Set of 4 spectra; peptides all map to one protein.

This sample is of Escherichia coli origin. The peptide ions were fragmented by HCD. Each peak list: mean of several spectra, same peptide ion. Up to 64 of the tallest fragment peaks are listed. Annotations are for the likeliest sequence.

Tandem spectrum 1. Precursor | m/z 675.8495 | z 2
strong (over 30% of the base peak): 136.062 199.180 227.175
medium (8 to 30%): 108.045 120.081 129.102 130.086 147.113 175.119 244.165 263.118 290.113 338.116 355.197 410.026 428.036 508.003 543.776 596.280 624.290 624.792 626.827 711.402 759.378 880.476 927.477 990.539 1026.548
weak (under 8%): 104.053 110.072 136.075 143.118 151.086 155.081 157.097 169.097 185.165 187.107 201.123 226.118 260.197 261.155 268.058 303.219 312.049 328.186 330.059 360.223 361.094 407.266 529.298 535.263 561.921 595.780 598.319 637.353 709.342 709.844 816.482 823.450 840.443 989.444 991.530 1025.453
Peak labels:
- y1-H2O+, 129.102
- y1-NH3+, 130.086
- y1+, 147.113
- a2+, 199.180
- b2+, 227.175
- y2+, 244.165
- int(LS(+79.97)G), 338.116
- y3-H2O+, 355.197
- y5+, 529.298
- y6-H3PO4+, 598.319
- y7-H3PO4+, 711.402
- y8-H3PO4+, 840.443
- y9-H3PO4+, 927.477
- y9+, 1025.453
- y10-H3PO4+, 1026.548
Plausible peptides:
1. LLVSELS(+79.97)GVEPK: fairly high

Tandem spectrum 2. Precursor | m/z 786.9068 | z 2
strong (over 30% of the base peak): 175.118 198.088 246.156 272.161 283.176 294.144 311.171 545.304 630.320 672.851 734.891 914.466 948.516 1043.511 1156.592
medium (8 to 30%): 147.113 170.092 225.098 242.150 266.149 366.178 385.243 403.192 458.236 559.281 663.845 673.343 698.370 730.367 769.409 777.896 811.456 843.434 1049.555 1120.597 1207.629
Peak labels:
- y1+, 175.118
- b3+, 366.178
- y12-H2O++, 663.845
- y12++, 672.851
- y12++ M+1, 673.343
- y6+, 698.370
- y13++, 730.367
- precursor-H2O++, 777.896
- y7+, 811.456
- y8+, 948.516
- y9+, 1049.555
- y10+, 1120.597
- y11+, 1207.629
Plausible peptides:
1. LN(+0.98)HSATHLMHAALR: high

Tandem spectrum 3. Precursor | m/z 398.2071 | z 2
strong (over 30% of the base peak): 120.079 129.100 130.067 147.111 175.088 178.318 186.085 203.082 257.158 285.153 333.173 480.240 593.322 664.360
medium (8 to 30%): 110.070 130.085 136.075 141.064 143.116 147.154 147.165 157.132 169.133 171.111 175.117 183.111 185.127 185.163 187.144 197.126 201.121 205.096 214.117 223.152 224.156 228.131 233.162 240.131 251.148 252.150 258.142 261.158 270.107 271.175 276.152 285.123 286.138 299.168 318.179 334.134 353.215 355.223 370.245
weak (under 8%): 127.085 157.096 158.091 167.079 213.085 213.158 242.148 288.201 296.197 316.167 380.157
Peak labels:
- Imm-F, 120.079
- y1-H2O+, 129.100
- y1-NH3+, 130.085
- y1+, 147.111
- int(AL-CO), 157.132
- a2+, 175.088
- int(AL), 185.127
- b2+, 203.082
- int(FG), 205.096
- int(LF-CO), 233.162
- y2-H2O+, 258.142
- int(LF), 261.158
- y2+, 276.152
- b3+, 316.167
- int(LFG), 318.179
- y3+, 333.173
- int(FGE), 334.134
- y4+, 480.240
- y5+, 593.322
- y6+, 664.360
Plausible peptides:
1. MALFGEK: high

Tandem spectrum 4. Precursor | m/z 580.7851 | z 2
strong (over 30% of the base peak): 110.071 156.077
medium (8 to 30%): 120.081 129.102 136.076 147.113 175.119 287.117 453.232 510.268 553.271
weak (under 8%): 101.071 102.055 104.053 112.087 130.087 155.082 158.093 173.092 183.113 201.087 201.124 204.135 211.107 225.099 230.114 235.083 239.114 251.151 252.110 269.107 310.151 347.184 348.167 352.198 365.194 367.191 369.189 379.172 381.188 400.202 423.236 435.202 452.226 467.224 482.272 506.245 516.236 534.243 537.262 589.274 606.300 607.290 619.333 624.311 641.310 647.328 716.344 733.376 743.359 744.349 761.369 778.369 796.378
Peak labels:
- Imm-M, 104.053
- Imm-H, 110.071
- int(AT-H2O), 155.082
- y1+, 156.077
- int(AT), 173.092
- b2-NH3+, 211.107
- int(HS), 225.099
- int(TH), 239.114
- int(HL), 251.151
- int(NH), 252.110
- y2-H2O+, 269.107
- y2+, 287.117
- int(ATH), 310.151
- b3-H2O+, 347.184
- b3-NH3+, 348.167
- int(THL), 352.198
- b3+, 365.194
- b7++, 381.188
- y3+, 400.202
- int(ATHL), 423.236
- b4-NH3+, 435.202
- b4+, 452.226
- y8++, 467.224
- y4+, 537.262
- b6-H2O+, 606.300
- b6-NH3+, 607.290
- b6+, 624.311
- a7+, 733.376
- b7-H2O+, 743.359
- b7-NH3+, 744.349
- b7+, 761.369
- y7-H2O+, 778.369
- y7+, 796.378
Plausible peptides:
1. LNHSATHLMH: high

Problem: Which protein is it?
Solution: Alanine--tRNA ligase (alaS, P00957).

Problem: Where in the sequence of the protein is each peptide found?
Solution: LNHSATHLMH (562-571), LNHSATHLMHAALR (562-575), MALFGEK (642-648), LLVSELSGVEPK (773-784).

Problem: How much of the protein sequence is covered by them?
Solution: covered=33; length=876 residues; coverage=4%